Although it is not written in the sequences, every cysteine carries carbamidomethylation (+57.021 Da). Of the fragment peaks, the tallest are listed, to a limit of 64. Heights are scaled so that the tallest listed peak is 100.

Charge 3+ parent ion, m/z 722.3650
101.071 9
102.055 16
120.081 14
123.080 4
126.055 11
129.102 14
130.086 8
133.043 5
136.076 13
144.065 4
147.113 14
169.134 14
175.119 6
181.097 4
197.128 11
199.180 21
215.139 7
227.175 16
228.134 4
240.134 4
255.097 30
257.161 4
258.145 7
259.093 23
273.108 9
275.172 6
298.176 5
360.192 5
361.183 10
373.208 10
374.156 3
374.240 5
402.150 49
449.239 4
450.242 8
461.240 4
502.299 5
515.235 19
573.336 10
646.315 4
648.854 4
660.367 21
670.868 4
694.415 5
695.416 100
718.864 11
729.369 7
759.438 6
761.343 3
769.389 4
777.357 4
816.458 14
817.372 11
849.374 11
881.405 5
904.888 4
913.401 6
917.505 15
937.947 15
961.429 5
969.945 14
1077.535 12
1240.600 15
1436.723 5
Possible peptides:
1) (+42.01)-TEELITPVYCTGVSAQVQK | very high
Theoretical neutral mass: 2164.0722 Da; Error: +0.5 ppm; Organism: Mus musculus; Observed mass: 2164.073 Da
Peak assignments: 147.113 -> y1, 275.172 -> y2, 374.240 -> y3, 502.299 -> y4, 573.336 -> y5, 660.367 -> y6, 759.438 -> y7, 816.458 -> y8, 917.505 -> y9, 1077.535 -> y10, 1240.600 -> y11, 1436.723 -> y13, 718.864 -> y13^2+, 769.389 -> y14^2+, 144.065 -> b1, 273.108 -> b2, 402.150 -> b3, 515.235 -> b4, 729.369 -> b6, 129.102 -> y1-18, 130.086 -> y1-17, 257.161 -> y2-18, 258.145 -> y2-17, 255.097 -> b2-18, 374.156 -> a3, 169.134 -> int PV-28, 197.128 -> int PV, 199.180 -> int LI-28, 215.139 -> int IT, 227.175 -> int LI, 228.134 -> int QV, 259.093 -> int EE, 298.176 -> int TPV, 360.192 -> int PVY, 461.240 -> int TPVY, 101.071 -> imm Q, 102.055 -> imm E, 133.043 -> imm C(cam), 136.076 -> imm Y

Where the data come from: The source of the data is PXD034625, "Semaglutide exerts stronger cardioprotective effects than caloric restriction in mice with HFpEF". The sample was sourced from Mus musculus. Aged female mice were fed a high-fat diet with angiotensin II infusion to model HFpEF, then treated with semaglutide, vehicle or pair feeding, and compared with chow controls. Left ventricle and plasma proteomes were measured. Recorded for this sample: material: blood plasma. The proteins underwent trypsin digestion. The technique used to fragment the peptides was HCD.